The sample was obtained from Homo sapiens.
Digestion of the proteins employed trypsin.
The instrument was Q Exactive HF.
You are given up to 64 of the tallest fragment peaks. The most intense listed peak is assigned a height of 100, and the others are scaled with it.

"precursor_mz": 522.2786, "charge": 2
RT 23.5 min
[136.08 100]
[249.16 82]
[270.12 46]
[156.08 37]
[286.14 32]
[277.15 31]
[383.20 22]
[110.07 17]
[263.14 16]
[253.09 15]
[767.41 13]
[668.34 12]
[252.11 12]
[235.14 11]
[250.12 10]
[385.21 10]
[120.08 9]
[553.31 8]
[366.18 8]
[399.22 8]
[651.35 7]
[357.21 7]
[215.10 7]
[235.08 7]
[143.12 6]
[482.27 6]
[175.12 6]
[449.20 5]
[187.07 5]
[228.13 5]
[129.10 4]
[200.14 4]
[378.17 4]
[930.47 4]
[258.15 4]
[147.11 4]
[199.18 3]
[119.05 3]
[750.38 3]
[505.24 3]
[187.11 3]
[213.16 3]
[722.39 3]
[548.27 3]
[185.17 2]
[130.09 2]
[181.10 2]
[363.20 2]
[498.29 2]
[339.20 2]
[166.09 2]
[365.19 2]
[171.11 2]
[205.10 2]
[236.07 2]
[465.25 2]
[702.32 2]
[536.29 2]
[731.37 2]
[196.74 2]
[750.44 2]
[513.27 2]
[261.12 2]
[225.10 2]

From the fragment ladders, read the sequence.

The precursor at m/z 522.2786 with charge 2+ has a neutral mass of 1042.543 Da.

The y series is read from the C-terminus and starts from water plus a proton (19.018):
y1 156.08: +137.06 = H
y2 270.12: +114.04 = N
y3 383.20: +113.08 = L/I
y4 482.27: +99.07 = V
y5 553.31: +71.04 = A
y6 668.34: +115.03 = D
y7 767.41: +99.07 = V
y8 930.47: +163.06 = Y
Gap between the last y ion and the whole peptide (MH+): 113.08 = L/I

Answer: the peptide is IYVDAVINH, with calculated mass 1042.545 Da. These steps cannot tell L from I.

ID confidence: near certain, 99%
Ions assigned: 110.07: Imm-H; 136.08: Imm-Y; 143.12: AV-CO internal; 156.08: y(1); 171.11: AV internal; 185.17: VI-CO internal; 187.07: DA internal; 187.11: VD-CO internal; 200.14: IN-CO internal; 213.16: VI internal; 215.10: VD internal; 228.13: IN internal; 235.14: YV-CO internal; 249.16: a(2); 252.11: y(2)-H2O; 253.09: y(2)-NH3; 263.14: YV internal; 270.12: y(2); 277.15: b(2); 286.14: VDA internal; 365.19: y(3)-H2O; 366.18: y(3)-NH3; 378.17: YVD internal; 383.20: y(3); 385.21: VDAV internal; 399.22: DAVI internal; 449.20: YVDA internal; 465.25: y(4)-NH3; 482.27: y(4); 536.29: y(5)-NH3; 553.31: y(5); 668.34: y(6); 750.38: y(7)-NH3; 767.41: y(7); 930.47: y(8)